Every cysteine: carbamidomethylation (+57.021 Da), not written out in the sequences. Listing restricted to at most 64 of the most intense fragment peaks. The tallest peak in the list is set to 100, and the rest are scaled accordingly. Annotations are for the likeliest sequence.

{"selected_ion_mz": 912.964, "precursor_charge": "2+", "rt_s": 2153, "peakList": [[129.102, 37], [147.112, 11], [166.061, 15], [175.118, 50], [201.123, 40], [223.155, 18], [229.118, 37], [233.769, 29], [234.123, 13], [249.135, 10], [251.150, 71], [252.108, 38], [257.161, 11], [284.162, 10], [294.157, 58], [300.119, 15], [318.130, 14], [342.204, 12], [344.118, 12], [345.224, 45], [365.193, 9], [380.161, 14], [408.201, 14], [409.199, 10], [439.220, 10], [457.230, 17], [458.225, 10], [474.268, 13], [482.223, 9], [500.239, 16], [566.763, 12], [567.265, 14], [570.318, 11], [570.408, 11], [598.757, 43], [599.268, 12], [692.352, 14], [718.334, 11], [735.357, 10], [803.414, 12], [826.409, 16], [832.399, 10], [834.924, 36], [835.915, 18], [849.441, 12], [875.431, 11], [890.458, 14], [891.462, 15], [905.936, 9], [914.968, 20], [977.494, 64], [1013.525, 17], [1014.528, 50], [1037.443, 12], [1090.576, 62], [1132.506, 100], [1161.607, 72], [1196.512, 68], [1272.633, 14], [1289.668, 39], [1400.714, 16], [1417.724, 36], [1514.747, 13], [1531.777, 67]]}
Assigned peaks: 175.118 = y1+ +R, 345.224 = y3+ +GL, 474.268 = y4+ +E, 803.414 = y7+ +SIE, 890.458 = y8+ +S, 977.494 = y9+ +S, 1090.576 = y10+ +L, 1161.607 = y11+ +A, 1289.668 = y12+ +Q, 1417.724 = y13+ +Q, 1531.777 = y14+ +N, 834.924 = y15++ +H, 294.157 = b2+ +[+43.0058]-LH, 408.201 = b3+ +N, 735.357 = b6+ +QQA, 1272.633 = y12-NH3+, 1400.714 = y13-NH3+, 1514.747 = y14-NH3+, 826.409 = y15-NH3++, 718.334 = b6-NH3+, 129.102 = a1+, 201.123 = int. LS, 252.108 = int. HN, 891.462 = y8+ iso1
Call: [+43.0058]-LHNQQALSSSIEEGLR (0.99)
Chemical formula: C75H125N25O28 | Monoisotopic mass: 1823.9126 Da | Backbone bonds with an ion: 12 of 15 | Protein match: E3 ubiquitin-protein ligase RING1 (RING1, Q06587) | Location: 131-146 | Organism: Homo sapiens | Neutral mass: 1823.913 Da | Stretches of unproven order: S10-E12, G14-L15

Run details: The specimen is from Homo sapiens. Conditions of this sample: material: lung tissue; clinical group: lung squamous cell carcinoma tumor; method: label-free LC-MS/MS, Q Exactive, basic reversed-phase fractionation; fraction: bRPLC fraction 03. The digesting enzyme was trypsin. Acquired with HCD fragmentation.